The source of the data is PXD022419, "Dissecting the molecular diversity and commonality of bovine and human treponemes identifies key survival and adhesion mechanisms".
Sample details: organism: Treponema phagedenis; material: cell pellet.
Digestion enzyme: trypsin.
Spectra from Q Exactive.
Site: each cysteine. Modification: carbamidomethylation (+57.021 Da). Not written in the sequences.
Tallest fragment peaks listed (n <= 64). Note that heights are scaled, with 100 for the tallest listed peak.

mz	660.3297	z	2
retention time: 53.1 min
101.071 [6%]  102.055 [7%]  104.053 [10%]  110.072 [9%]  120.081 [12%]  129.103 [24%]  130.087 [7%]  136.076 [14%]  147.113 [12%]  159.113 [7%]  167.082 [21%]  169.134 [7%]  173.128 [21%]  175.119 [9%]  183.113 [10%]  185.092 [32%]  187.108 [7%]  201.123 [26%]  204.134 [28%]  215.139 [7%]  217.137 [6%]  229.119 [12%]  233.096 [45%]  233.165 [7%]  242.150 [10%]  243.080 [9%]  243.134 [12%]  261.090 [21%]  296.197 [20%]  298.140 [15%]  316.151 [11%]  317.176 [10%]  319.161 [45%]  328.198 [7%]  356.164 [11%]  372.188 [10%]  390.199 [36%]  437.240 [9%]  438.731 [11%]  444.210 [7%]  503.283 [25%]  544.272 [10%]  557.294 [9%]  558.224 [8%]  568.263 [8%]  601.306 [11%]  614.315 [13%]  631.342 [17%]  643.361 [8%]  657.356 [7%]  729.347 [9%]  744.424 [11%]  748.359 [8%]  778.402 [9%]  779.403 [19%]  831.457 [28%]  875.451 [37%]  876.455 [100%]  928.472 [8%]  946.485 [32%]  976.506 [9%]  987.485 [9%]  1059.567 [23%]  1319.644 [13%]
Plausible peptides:
1) EMLDSLQLAN[Deamidated]GK	confident, 99%
PTMs: deamidation on N10
Molecular formula: C55H94N14O21S
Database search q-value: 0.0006
From protein: chitinase (TPHV1_30157, A0A0B7GXE8)
Observed mass: 1318.645 Da
Order taken from the database: E1-M2
Assigned peaks: 101.071 = immonium Q, 102.055 = a1, 104.053 = immonium M, 129.103 = y1-H2O, 130.087 = y1-NH3, 147.113 = y1, 187.108 = y2-NH3, 204.134 = y2, 233.096 = a2, 243.080 = b2-H2O, 261.090 = b2, 298.140 = LDS-H2O internal, 316.151 = LDS internal, 319.161 = y3, 356.164 = b3-H2O, 372.188 = y4-H2O, 390.199 = y4, 444.210 = DSLQ internal, 503.283 = y5, 558.224 = b5-H2O, 614.315 = y6-NH3, 631.342 = y6, 744.424 = y7, 831.457 = y8, 928.472 = y9-H2O, 946.485 = y9, 1059.567 = y10, 1319.644 = p